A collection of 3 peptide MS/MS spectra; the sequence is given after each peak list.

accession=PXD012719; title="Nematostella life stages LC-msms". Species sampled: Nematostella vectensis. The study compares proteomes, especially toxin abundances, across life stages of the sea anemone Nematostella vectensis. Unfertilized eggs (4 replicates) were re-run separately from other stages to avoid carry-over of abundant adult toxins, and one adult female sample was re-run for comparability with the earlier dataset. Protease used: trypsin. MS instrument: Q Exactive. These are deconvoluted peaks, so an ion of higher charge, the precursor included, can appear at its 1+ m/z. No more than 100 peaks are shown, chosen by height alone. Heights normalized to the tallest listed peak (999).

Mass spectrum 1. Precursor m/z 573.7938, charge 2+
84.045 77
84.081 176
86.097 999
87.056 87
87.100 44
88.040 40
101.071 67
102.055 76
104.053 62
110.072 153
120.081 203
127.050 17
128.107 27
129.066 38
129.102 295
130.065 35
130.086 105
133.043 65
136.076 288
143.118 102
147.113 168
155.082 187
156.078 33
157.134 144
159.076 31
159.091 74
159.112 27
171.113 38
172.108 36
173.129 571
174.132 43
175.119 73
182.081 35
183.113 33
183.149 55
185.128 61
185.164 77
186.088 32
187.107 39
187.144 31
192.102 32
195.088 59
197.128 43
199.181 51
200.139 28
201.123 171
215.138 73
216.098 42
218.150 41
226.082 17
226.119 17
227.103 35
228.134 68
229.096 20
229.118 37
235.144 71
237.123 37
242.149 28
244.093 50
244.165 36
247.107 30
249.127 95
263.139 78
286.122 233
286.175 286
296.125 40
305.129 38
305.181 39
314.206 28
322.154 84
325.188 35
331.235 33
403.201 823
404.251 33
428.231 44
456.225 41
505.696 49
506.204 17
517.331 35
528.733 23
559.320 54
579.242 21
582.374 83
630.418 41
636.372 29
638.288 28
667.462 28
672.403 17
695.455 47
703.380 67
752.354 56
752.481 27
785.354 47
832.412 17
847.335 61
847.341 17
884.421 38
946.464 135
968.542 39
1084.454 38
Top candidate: SINEWDALAK (99%)
PTMs: none | Intensity explained: 38% | From protein: AMP deaminase (NEMVEDRAFT_v1g188407, A7SD62) | Observed mass: 1145.573 Da | Residues whose order the peaks leave open: S1-I2, W5-A7
Annotation:
m/z 84.045: imm. E-H2O
m/z 84.081: imm. K-NH3
m/z 86.097: imm. L/I
m/z 87.056: imm. N
m/z 87.100: imm. L/I iso1
m/z 88.040: imm. D
m/z 102.055: imm. E
m/z 129.102: y1-H2O
m/z 130.086: y1-NH3
m/z 147.113: y1
m/z 159.091: imm. W
m/z 173.129: a2
m/z 174.132: a2 iso1
m/z 183.113: b2-H2O
m/z 200.139: y2-H2O
m/z 201.123: b2
m/z 218.150: y2
m/z 314.206: y3-NH3
m/z 331.235: y3
m/z 703.380: y6
m/z 832.412: y7
m/z 946.464: y8

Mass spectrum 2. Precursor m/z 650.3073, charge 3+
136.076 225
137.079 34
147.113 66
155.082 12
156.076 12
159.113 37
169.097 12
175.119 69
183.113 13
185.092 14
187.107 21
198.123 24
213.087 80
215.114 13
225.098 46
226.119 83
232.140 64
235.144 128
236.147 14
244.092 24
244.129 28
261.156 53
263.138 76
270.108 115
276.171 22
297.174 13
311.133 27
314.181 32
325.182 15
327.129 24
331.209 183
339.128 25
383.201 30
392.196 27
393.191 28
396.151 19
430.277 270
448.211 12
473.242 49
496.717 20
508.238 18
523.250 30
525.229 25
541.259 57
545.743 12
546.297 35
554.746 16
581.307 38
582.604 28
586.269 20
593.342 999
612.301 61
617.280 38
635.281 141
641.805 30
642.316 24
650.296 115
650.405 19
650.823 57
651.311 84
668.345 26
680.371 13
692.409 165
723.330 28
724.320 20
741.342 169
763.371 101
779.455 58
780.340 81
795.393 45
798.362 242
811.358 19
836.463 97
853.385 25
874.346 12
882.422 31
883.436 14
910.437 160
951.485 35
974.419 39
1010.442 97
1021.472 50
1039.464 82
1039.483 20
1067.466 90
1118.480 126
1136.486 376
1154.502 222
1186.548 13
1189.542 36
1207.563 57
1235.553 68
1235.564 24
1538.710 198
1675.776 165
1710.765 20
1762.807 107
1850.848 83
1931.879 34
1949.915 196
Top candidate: VSSHGLVDDEFKNEMNK (99%)
PTMs: none | Intensity explained: 30% | From protein: UspA domain-containing protein (NEMVEDRAFT_v1g236573, A7RRQ2) | Observed mass: 1947.900 Da | Residues whose order the peaks leave open: V1-S2, N13-E14
Annotation:
m/z 147.113: y1
m/z 159.113: a2
m/z 169.097: b2-H2O
m/z 187.107: b2
m/z 244.129: y2-NH3
m/z 261.156: y2
m/z 392.196: y3
m/z 393.191: b4-H2O
m/z 581.307: b6
m/z 617.280: y5-H2O
m/z 635.281: y5
m/z 680.371: b7
m/z 741.342: y12 2+
m/z 763.371: y6
m/z 795.393: b8
m/z 910.437: b9
m/z 1021.472: b10-H2O
m/z 1039.464: b10
m/z 1039.483: y8
m/z 1136.486: y9-H2O
m/z 1154.502: y9
m/z 1186.548: b11
m/z 1538.710: y13
m/z 1675.776: y14
m/z 1762.807: y15

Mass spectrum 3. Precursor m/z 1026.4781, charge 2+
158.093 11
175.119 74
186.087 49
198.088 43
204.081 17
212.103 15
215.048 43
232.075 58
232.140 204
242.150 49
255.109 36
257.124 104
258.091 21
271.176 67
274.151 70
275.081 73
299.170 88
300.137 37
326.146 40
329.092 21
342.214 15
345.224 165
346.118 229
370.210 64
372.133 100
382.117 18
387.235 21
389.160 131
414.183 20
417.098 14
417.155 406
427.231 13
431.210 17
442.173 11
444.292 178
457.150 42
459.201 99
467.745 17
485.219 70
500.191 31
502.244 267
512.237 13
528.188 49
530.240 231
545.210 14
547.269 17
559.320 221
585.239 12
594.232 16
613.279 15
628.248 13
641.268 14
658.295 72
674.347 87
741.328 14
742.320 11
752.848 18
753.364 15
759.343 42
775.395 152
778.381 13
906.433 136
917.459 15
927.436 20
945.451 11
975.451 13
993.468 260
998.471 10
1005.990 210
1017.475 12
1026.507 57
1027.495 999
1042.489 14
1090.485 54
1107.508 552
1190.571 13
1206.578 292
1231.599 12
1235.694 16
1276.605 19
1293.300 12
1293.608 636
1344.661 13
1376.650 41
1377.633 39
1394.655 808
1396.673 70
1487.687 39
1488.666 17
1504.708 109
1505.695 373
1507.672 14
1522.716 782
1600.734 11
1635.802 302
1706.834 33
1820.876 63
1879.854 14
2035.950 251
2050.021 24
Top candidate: AC(cam)GGAIQTSVNSMTDDVLGR (99%)
PTMs: carbamidomethylation on C2 | Intensity explained: 71% | From protein: T-complex protein 1 subunit eta (NEMVEDRAFT_v1g238513, A7RIF0) | Observed mass: 2050.942 Da | Residues whose order the peaks leave open: A1-C2
Annotation:
m/z 158.093: y1-NH3
m/z 175.119: y1
m/z 186.087: int(GGA)
m/z 204.081: a2
m/z 232.075: b2
m/z 232.140: y2
m/z 242.150: int(IQ)
m/z 275.081: int(C(cam)GG)
m/z 299.170: int(GGAI)
m/z 345.224: y3
m/z 346.118: b4
m/z 370.210: int(GAIQ)
m/z 389.160: a5
m/z 417.155: b5
m/z 444.292: y4
m/z 502.244: a6
m/z 530.240: b6
m/z 559.320: y5
m/z 641.268: b7-NH3
m/z 658.295: b7
m/z 674.347: y6
m/z 741.328: b8-H2O
m/z 742.320: b8-NH3
m/z 759.343: b8
m/z 775.395: y7
m/z 906.433: y8
m/z 927.436: b10-H2O
m/z 945.451: b10
m/z 975.451: y9-H2O
m/z 993.468: y9
m/z 1017.475: p-H2O 2+
m/z 1090.485: y10-NH3
m/z 1107.508: y10
m/z 1206.578: y11
m/z 1293.608: y12
m/z 1376.650: y13-H2O
m/z 1377.633: y13-NH3
m/z 1394.655: y13
m/z 1504.708: y14-H2O
m/z 1505.695: y14-NH3
m/z 1522.716: y14
m/z 1635.802: y15
m/z 1706.834: y16
m/z 1820.876: y18